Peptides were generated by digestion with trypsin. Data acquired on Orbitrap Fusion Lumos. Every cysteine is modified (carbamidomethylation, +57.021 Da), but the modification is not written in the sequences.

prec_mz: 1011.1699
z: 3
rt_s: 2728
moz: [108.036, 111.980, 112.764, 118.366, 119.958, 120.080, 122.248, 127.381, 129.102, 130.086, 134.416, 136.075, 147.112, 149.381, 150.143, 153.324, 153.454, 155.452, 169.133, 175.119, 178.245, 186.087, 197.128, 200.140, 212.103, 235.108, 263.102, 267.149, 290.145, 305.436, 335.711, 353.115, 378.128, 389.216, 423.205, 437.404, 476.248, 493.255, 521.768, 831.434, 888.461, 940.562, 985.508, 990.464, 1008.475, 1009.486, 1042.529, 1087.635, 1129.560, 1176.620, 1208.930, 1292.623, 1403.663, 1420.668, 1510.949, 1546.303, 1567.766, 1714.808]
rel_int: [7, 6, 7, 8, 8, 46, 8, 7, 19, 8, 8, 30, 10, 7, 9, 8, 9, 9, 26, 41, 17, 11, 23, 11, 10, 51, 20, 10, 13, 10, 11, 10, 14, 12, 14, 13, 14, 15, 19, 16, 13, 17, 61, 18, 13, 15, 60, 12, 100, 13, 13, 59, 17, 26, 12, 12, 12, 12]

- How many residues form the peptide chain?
  It contains 26 residues.

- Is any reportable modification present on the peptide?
  None.

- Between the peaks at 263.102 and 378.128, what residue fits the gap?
  Observed difference: 115.026. Matching residue: aspartate (D). Residue mass: 115.027.

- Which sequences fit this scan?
  DFDPNKKYPVIFFQYSGPGSQQVVDR
Posterior probability: 99%

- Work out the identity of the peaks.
  F immonium	120.080
Y immonium	136.075
int. PV-CO	169.133
y1	175.119
int. PV	197.128
int. PN	212.103
a2	235.108
b2	263.102
y2	290.145
b3	378.128
y3	389.216
b7++	423.205
y9++	493.255
y10++	521.768
y7	831.434
y8	888.461
y9	985.508
b8-H2O	990.464
b8	1008.475
b8 M+1	1009.486
y10	1042.529
y11	1129.560
y12	1292.623
y13-NH3	1403.663
y13	1420.668
y14	1567.766
y15	1714.808

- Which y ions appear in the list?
  y1, y2, y3, y7, y8, y9, y10, y11, y12, y13, y14 and y15.

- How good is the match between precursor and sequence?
  The computed m/z is 1011.1698; the error is therefore +0.1 ppm.

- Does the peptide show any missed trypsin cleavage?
  Missed sites: 2, after K6 and K7.

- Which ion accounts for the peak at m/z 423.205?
  m/z 423.205 is due to b7++, that is, the first 7 residues (DFDPNKK), charge 2+.